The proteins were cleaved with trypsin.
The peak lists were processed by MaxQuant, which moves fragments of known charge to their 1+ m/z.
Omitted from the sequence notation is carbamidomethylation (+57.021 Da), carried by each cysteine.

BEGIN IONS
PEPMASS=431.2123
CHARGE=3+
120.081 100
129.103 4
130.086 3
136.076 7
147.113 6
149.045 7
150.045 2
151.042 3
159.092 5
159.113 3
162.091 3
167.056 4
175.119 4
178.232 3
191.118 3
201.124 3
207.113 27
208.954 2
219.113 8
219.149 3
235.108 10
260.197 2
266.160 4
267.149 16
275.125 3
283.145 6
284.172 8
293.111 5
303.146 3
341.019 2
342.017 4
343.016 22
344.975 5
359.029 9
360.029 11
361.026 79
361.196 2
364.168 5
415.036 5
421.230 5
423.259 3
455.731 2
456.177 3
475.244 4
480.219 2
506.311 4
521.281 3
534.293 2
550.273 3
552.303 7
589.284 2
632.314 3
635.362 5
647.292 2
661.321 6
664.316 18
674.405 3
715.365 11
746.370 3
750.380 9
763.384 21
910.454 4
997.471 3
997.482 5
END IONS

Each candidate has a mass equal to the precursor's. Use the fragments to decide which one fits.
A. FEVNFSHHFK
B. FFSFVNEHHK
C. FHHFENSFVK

Answer: B

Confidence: confident, 99%
Annotation: 120.081 imm F, 129.103 y1-H2O, 130.086 y1-NH3, 147.113 y1, 266.160 y2-H2O, 267.149 a2, 284.172 y2, 364.168 b3-H2O, 421.230 y3, 455.731 y7 2+, 480.219 internal VNEH, 550.273 y4, 647.292 y5-NH3, 664.316 y5, 763.384 y6, 910.454 y7, 997.482 y8